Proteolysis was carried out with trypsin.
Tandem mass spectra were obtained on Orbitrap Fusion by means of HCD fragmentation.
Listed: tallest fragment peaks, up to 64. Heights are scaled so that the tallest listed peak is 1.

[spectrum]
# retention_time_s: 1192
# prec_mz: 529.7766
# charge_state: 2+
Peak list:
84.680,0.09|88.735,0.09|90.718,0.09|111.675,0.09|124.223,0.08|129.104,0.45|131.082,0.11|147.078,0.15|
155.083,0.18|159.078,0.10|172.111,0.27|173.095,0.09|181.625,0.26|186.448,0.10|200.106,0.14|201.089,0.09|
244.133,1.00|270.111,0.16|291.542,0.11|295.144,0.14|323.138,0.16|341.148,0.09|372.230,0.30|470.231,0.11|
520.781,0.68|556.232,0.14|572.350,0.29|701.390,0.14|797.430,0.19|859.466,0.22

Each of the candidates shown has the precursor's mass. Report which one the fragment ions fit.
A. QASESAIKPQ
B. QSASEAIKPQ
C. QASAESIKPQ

Pick C, QASAESIKPQ. Count the b and y ions that match: 5 for A, 3 for B and 7 for C.

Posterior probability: 99%
Interpreted peaks:
* 147.078 = y1 +Q
* 244.133 = y2 +P
* 372.230 = y3 +K
* 572.350 = y5 +SI
* 701.390 = y6 +E
* 859.466 = y8 +SA
* 200.106 = b2 +QA
* 270.111 = b3-NH3
* 341.148 = b4-NH3
* 797.430 = b8-H2O
* 172.111 = a2
* 520.781 = precursor-H2O 2+
* 131.082 = internal AS-CO
* 159.078 = internal AS
* 173.095 = internal AE-CO
* 201.089 = internal AE